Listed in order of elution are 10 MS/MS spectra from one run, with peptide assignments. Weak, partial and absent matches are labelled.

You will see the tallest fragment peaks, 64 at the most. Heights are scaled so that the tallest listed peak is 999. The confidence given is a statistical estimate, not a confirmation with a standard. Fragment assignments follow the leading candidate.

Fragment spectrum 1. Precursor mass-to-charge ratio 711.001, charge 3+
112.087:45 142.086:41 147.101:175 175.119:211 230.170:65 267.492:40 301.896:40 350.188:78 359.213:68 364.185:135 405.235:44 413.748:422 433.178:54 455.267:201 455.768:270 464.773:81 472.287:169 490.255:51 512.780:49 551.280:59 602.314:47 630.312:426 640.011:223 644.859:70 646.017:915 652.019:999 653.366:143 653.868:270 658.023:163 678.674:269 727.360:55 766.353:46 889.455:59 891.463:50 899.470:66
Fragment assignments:
112.087 → immonium R-NH3
175.119 → y1
230.170 → whole tag
359.213 → b1
405.235 → y7-NH3^2+
413.748 → y7^2+
472.287 → y4
490.255 → b2
512.780 → y9-H3PO4^2+
630.312 → b4-H3PO4
653.366 → y12-H3PO4^2+
727.360 → b5-H3PO4
Match: (tmt)-EMGT(ph)PLADT(ph)PTRPVTR
Assignment confidence: 98%
Close rivals: -

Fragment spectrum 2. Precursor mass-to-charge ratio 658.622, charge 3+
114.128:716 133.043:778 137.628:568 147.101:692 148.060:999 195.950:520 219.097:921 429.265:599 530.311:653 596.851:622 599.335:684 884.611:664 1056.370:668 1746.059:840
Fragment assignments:
133.043 → immonium C(cam)
148.060 → y1
219.097 → y2
429.265 → b3
530.311 → b4
Match: (tmt)-AGATC(cam)VSQC(cam)DLS(ph)PVAE
Assignment confidence: 55%
Close rivals: (tmt)-AGATC(cam)VS(ph)QC(cam)DLSPVAE [35%]

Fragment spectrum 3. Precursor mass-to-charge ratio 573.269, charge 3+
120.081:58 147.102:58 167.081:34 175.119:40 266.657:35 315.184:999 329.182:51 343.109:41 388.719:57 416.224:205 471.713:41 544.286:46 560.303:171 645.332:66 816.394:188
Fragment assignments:
120.081 → immonium F
175.119 → y1
416.224 → y4
544.286 → y5
560.303 → b4-H3PO4
645.332 → y6
816.394 → y8
Match: (tmt)-GGFS(ph)PFGNTQGPSR
Assignment confidence: 90%
Close rivals: -

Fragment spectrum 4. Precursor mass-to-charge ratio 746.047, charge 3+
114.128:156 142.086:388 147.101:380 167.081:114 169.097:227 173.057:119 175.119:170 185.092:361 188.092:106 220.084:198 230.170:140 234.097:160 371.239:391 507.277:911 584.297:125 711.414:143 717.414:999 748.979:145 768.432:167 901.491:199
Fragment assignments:
167.081 → int PS-H2O
169.097 → int PA
175.119 → y1
185.092 → int PS
230.170 → whole tag
371.239 → y3
507.277 → b2
711.414 → y7-H3PO4
717.414 → b4
768.432 → y8-H3PO4
901.491 → b6
Match: (tmt)-NYPLPSPAATEGGSLT(ph)PVR
Assignment confidence: 75%
Close rivals: (tmt)-NYPLPSPAATEGGS(ph)LTPVR [15%]

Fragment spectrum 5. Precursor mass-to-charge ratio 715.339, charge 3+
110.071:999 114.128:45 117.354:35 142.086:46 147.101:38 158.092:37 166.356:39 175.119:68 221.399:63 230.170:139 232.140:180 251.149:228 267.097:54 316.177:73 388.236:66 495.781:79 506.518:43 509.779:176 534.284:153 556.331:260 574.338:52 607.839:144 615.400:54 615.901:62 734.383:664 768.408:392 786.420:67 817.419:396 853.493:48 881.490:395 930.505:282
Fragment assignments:
110.071 → immonium H
158.092 → y1-NH3
175.119 → y1
230.170 → whole tag
232.140 → y2
251.149 → int LH
388.236 → b2
509.779 → b8-H3PO4^2+
534.284 → y9-H3PO4^2+
556.331 → b4-H3PO4
734.383 → y6
768.408 → b6-H3PO4
817.419 → y7-H3PO4
881.490 → b7-H3PO4
930.505 → y8-H3PO4
Match: (tmt)-SAVS(ph)PDLHIT(ph)PIYEGR
Assignment confidence: 95%
Close rivals: -

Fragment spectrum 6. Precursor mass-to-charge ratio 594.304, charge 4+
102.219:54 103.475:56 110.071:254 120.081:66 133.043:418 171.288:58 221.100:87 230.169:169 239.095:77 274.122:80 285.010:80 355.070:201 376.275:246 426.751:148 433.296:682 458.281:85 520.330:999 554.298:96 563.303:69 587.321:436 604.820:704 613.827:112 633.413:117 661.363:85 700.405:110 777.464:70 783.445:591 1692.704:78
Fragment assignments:
133.043 → immonium C(cam)
230.169 → whole tag
274.122 → int LC(cam)
376.275 → y1
433.296 → y2
458.281 → b2
520.330 → y3
587.321 → b3
633.413 → y4
700.405 → b4
777.464 → y6
783.445 → b5-H3PO4
Match: (tmt)-DLELT(ph)PTSGTLC(cam)GSLSGK(tmt)
Assignment confidence: 90%
Close rivals: -

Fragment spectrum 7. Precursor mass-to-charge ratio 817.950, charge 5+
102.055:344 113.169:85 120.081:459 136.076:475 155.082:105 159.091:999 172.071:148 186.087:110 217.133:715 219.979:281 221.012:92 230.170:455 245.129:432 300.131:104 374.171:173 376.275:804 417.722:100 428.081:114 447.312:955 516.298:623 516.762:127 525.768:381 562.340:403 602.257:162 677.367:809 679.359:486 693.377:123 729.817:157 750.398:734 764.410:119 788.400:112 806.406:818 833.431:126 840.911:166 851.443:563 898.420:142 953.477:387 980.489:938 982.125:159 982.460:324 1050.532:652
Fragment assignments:
102.055 → immonium E
120.081 → immonium F
136.076 → immonium Y
159.091 → immonium W
172.071 → int GN
186.087 → int AN
217.133 → int PF-CO
230.170 → whole tag
245.129 → int PF
300.131 → int ANGG
374.171 → int PFE
376.275 → y1
447.312 → y2
516.298 → b3
516.762 → y7-H2O^2+
525.768 → y7^2+
562.340 → y3
602.257 → int PFGGNE
677.367 → y4
679.359 → b4
750.398 → b5
788.400 → y5-H2O
806.406 → y5
833.431 → b6-H2O
851.443 → b6
953.477 → y6
980.489 → b7
1050.532 → y7
Match: (tmt)-GQTYATEWS(ph)DDESGNPFGGNEANGGANPFEDDAK(tmt)
Assignment confidence: 55%
Close rivals: (tmt)-GQTYATEWSDDES(ph)GNPFGGNEANGGANPFEDDAK(tmt) [35%]

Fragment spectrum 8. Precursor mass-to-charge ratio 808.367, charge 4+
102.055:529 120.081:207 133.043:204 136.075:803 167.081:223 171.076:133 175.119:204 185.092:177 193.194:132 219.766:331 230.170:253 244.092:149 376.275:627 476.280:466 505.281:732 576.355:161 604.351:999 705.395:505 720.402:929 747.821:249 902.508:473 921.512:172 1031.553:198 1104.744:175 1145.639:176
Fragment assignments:
102.055 → immonium E
120.081 → immonium F
136.075 → immonium Y
175.119 → y1
230.170 → whole tag
244.092 → int NE
476.280 → y4
505.281 → b3
576.355 → a4
604.351 → b4
705.395 → b5
720.402 → y6
902.508 → y8-H3PO4
1031.553 → y9-H3PO4
Match: (tmt)-SSTVTSDDNDNEYTTELELS(ph)PFSTIR
Assignment confidence: 90%
Close rivals: -

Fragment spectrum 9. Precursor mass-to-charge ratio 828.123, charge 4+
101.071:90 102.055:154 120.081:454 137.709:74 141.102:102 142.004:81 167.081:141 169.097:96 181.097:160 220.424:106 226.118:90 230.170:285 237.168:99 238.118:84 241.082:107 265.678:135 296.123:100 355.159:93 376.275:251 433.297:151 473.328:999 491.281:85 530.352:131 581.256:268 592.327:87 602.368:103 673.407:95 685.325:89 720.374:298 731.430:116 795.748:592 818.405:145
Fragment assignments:
102.055 → immonium E
120.081 → immonium F
230.170 → whole tag
237.168 → y2^2+
355.159 → int GAEP
376.275 → y1
473.328 → y2
491.281 → b2
592.327 → b3
602.368 → y3
673.407 → y4
Match: (tmt)-NFTFNDDFS(ph)PS(ph)STSSADLSGLGAEPK(tmt)
Assignment confidence: 5%
Close rivals: (tmt)-NFTFNDDFS(ph)PSSTSSADLS(ph)GLGAEPK(tmt) [5%]; (tmt)-NFTFNDDFS(ph)PSS(ph)TSSADLSGLGAEPK(tmt) [5%]; (tmt)-NFTFNDDFS(ph)PSSTS(ph)SADLSGLGAEPK(tmt) [5%]

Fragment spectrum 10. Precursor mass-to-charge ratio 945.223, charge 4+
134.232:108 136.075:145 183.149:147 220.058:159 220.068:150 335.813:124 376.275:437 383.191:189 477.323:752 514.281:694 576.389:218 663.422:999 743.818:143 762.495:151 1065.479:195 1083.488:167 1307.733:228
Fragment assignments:
136.075 → immonium Y
376.275 → y1
383.191 → int PLGD
477.323 → y2
514.281 → b3-H3PO4
576.389 → y3
663.422 → y4
762.495 → y5
1065.479 → b8-H2O
1083.488 → b8
1307.733 → y10
Match: (tmt)-SNT(ph)PTSSVPSAAVT(ph)PLNESLQPLGDYVSVTK(tmt)
Assignment confidence: 35%
Close rivals: (tmt)-SNT(ph)PTSSVPSAAVTPLNES(ph)LQPLGDYVSVTK(tmt) [15%]; (tmt)-SNT(ph)PTSSVPS(ph)AAVTPLNESLQPLGDYVSVTK(tmt) [10%]; (tmt)-S(ph)NTPTSSVPSAAVT(ph)PLNESLQPLGDYVSVTK(tmt) [10%]

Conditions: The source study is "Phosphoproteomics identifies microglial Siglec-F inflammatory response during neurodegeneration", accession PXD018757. The specimen is from Mus musculus. Recorded for this sample: method: TMT labelled, phosphopeptide enrichment, LC-MS/MS. The protease here was trypsin. Method used for fragmentation: HCD.